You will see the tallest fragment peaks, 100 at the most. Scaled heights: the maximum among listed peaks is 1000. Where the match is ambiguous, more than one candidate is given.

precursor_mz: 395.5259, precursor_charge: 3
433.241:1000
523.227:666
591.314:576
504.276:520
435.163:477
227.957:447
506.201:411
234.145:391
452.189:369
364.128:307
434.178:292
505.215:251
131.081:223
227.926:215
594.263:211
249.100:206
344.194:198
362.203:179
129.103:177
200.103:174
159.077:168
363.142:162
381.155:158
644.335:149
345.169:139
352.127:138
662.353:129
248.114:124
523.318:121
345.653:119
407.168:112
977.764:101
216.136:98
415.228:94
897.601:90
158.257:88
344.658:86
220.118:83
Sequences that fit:
- QHDAAASAAQSK (firm)
Modifications: none
Molecular formula: C47H77N17O19
Calculated mass: 1183.5582 Da
Precursor error: -1.9 ppm
Bond coverage: 8 of 11
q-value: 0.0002
Protein's organism: Heterocephalus glaber
Neutral mass: 1183.556 Da
Peak annotations:
  433.241 y4
  523.227 b5
  591.314 y6
  504.276 y5
  435.163 b4-17
  506.201 b5-17
  234.145 y2
  452.189 b4
  364.128 b3-17
  434.178 b4-18
  505.215 b5-18
  131.081 int AS-28
  594.263 b6
  249.100 b2-17
  344.194 y3-18
  362.203 y3
  129.103 y1-18
  200.103 int AQ
  159.077 int AS
  363.142 b3-18
  381.155 b3
  644.335 y7-18
  662.353 y7
  248.114 b2-18
  216.136 y2-18
  415.228 y4-18

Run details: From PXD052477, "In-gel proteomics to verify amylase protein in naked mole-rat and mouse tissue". The study covers Mus musculus and Heterocephalus glaber. Tissue homogenized in RIPA, SDS-PAGE, gel bands (22-65 kDa) excised, reduced, alkylated, trypsin digested, StageTip cleanup; nanoLC C18 on Orbitrap Exploris 480 with FAIMS (-40/-60 V), DDA top 12. Sample details: extract: in-gel tryptic digest. The digesting enzyme was trypsin. Acquired on Orbitrap Exploris 480 with HCD.